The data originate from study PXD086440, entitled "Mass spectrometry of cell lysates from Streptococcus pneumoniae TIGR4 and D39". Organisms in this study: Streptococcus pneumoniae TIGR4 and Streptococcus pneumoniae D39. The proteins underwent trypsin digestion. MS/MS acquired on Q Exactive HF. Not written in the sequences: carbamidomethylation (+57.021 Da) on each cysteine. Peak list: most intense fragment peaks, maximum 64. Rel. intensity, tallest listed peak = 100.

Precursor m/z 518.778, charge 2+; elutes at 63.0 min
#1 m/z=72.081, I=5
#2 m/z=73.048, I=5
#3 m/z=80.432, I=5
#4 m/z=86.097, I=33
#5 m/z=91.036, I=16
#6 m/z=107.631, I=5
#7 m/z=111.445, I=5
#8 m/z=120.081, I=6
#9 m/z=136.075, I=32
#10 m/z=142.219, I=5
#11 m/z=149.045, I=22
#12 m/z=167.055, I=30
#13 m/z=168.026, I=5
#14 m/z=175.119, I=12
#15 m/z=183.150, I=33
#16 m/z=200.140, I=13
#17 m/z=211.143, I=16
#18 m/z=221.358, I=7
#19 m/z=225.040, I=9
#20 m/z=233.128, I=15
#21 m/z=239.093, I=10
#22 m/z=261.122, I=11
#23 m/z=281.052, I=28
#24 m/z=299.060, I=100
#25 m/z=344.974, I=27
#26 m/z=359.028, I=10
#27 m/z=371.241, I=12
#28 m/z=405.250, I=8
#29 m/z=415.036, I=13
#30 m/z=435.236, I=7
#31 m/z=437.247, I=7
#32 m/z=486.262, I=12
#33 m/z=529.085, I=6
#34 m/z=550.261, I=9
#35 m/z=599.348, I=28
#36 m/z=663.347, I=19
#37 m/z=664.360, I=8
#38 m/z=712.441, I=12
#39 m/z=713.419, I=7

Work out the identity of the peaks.
175.119 = y1 +R, 435.236 = y3 +IM[+15.9949], 550.261 = y4 +D, 663.347 = y5 +I, 437.247 = y7 2+ +PI, 261.122 = b2 +YP, 371.241 = y3-CH4SO, 486.262 = y4-CH4SO, 599.348 = y5-CH4SO, 233.128 = a2, 86.097 = imm(L/I), 136.075 = imm(Y)

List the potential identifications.
YPIIDIM[+15.9949]R
Probability correct: 0.99

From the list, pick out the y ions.
y1, y3, y4, y5 and y7.

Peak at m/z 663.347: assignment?
The ion observed at m/z 663.347 is y5. It represents the last 5 residues (IDIMR), charge 1+.